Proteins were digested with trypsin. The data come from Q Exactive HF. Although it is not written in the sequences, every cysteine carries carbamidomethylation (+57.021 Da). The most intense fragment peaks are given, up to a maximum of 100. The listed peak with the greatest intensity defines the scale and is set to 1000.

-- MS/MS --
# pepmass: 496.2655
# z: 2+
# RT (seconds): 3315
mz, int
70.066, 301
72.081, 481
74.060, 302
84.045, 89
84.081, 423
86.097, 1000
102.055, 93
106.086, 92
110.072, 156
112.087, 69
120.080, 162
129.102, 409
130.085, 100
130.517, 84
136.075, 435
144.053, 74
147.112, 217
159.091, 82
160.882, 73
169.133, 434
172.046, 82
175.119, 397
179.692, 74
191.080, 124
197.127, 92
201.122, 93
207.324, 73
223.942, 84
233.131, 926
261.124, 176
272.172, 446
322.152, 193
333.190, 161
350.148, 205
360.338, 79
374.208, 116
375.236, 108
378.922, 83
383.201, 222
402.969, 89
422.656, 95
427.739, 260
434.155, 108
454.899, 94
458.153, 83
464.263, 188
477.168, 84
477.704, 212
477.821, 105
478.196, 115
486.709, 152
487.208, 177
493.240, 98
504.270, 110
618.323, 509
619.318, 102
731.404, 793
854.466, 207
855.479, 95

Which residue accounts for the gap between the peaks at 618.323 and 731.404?
They sit 113.081 apart, and that matches leucine or isoleucine (L/I) (residue mass 113.084).

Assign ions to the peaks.
immonium E-18 at 84.05 | immonium L/I at 86.10 | immonium E at 102.06 | immonium R-17 at 112.09 | y1 at 175.12 | b2-64 at 197.13 | a2 at 233.13 | b2 at 261.12 | b3 at 374.21 | y3 at 375.24 | precursor-64(2+) at 464.26 | y4 at 504.27 | y5 at 618.32 | y6 at 731.40

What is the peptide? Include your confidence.
M[Oxidation]ILNESLR 99%

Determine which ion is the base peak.
The ion observed at m/z 86.097 is immonium L/I. It represents the immonium ion of leucine or isoleucine.